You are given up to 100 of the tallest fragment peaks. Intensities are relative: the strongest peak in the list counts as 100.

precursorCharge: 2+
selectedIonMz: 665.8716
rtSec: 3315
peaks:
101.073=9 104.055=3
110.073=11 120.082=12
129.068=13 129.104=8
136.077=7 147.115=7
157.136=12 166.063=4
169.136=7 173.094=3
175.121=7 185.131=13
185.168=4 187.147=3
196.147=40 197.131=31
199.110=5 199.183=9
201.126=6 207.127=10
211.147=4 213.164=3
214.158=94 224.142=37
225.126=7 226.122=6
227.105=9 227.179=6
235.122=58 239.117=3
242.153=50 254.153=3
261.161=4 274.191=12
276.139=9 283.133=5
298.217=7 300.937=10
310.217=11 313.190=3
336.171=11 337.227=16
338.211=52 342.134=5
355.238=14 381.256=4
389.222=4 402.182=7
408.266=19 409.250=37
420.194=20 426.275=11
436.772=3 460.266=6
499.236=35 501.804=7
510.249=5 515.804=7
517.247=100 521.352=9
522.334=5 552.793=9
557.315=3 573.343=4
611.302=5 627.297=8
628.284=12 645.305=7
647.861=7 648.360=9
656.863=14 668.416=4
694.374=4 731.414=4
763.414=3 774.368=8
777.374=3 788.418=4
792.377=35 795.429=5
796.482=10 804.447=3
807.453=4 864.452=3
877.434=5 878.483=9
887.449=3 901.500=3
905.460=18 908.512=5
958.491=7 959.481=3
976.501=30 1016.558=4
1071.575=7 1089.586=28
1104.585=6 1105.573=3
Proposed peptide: QIIAIFQPHTY, probability 0.99
Mods: none | Theoretical neutral mass: 1329.7081 Da | Mass error: +15.4 ppm | Share of listed intensity explained: 74% | Bonds covered: 8 of 10 | Observed mass: 1329.729 Da | Termini: one end was not made by the enzyme
Peak identities:
- a1+, 101.073
- immonium H, 110.073
- immonium F, 120.082
- immonium Y, 136.077
- internal IA-CO, 157.136
- internal IA, 185.131
- internal II-CO, 199.183
- internal PH-CO, 207.127
- a2+, 214.158
- b2-H2O+, 224.142
- b2-NH3+, 225.126
- internal QP, 226.122
- internal II, 227.179
- internal PH, 235.122
- internal HT, 239.117
- b2+, 242.153
- internal IF, 261.161
- internal FQ, 276.139
- y2+, 283.133
- internal IIA, 298.217
- internal PHT, 336.171
- b3-H2O+, 337.227
- b3-NH3+, 338.211
- b3+, 355.238
- internal IFQ, 389.222
- y3-H2O+, 402.182
- b4-H2O+, 408.266
- b4-NH3+, 409.250
- y3+, 420.194
- b4+, 426.275
- y4-H2O+, 499.236
- internal FQPH, 510.249
- b9-H2O++, 515.804
- y4+, 517.247
- b5-H2O+, 521.352
- b5-NH3+, 522.334
- y5-H2O+, 627.297
- y5-NH3+, 628.284
- y5+, 645.305
- parent-H2O++, 656.863
- b6-H2O+, 668.416
- y6-H2O+, 774.368
- y6+, 792.377
- b7-H2O+, 796.482
- y7-H2O+, 887.449
- y7+, 905.460
- y8-H2O+, 958.491
- y8-NH3+, 959.481
- y8+, 976.501
- y9-H2O+, 1071.575
- y9+, 1089.586

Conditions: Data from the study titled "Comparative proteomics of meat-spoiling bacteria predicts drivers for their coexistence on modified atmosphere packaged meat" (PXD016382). Recorded for this sample: material: bacterial cells; medium: meat simulation medium; time: exponential growth phase. The protein sample was treated with trypsin for digestion. These are HCD spectra acquired on Q Exactive HF-X.